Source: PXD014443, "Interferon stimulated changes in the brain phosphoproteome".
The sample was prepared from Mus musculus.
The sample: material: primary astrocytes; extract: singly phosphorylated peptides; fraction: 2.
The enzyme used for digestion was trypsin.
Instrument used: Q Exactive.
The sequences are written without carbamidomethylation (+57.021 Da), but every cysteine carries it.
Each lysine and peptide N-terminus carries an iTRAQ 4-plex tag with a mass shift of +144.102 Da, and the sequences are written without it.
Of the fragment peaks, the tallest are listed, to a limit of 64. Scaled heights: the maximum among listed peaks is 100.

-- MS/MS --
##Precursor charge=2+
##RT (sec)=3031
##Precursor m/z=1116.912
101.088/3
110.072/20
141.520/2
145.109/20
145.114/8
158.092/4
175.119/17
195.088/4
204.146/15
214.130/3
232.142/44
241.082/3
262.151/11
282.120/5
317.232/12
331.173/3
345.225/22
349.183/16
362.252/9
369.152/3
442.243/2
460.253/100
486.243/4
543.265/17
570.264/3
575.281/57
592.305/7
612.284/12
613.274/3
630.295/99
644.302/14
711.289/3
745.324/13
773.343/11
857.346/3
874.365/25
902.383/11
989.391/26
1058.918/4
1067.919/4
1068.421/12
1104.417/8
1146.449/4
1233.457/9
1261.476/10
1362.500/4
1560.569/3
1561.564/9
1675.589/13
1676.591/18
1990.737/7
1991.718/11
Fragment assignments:
175.119  y1 +R
262.151  y2 +S
349.183  y3 +S
486.243  y4 +H
543.265  y5 +G
630.295  y6 +S
745.324  y7 +D
874.365  y8 +E
989.391  y9 +D
1104.417  y10 +D
1233.457  y11 +E
1362.500  y12 +E
232.142  b1 +S
345.225  b2 +L
460.253  b3 +D
575.281  b4 +D
158.092  y1-NH3
331.173  y3-H2O
612.284  y6-H2O
613.274  y6-NH3
857.346  y8-NH3
1560.569  y14-H3PO4
1675.589  y15-H3PO4
442.243  b3-H2O
644.302  b5-H3PO4
773.343  b6-H3PO4
902.383  b7-H3PO4
1146.449  b9-H3PO4
1261.476  b10-H3PO4
204.146  a1
317.232  a2
1067.919  precursor-H3PO4(2+)
195.088  internal-GH
282.120  internal-SGH
369.152  internal-SGHS
110.072  imm(H)
145.109  tag ion
1676.591  y15-H3PO4 M+1
Best candidate: SLDDS[Phospho]EEEDDEDSGHSSR
Estimated probability: 99%
Lower-ranked matches: -
Molecular formula: C79[13C]3H126N24[15N]O46P | Share of listed intensity explained: 89% | Bond coverage: 16 of 17 | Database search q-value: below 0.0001 | Organism: Mus musculus | Measured neutral mass: 2231.809 Da